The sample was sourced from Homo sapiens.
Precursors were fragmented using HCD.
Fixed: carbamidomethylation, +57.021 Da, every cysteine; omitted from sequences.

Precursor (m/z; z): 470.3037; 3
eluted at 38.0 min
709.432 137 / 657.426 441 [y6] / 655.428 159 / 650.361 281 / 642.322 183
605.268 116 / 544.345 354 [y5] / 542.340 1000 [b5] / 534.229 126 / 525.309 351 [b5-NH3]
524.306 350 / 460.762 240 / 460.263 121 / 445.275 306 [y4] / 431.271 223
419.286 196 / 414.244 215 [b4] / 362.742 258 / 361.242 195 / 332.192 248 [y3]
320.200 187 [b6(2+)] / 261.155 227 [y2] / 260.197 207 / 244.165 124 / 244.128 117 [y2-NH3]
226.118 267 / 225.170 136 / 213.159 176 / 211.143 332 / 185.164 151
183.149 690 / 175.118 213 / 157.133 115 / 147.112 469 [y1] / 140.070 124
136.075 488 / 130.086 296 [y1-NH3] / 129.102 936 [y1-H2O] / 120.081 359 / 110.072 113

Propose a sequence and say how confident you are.
RISGKPILVLANK
Probability: 0.99
Other possibilities: -

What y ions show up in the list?
y1, y2, y3, y4, y5 and y6.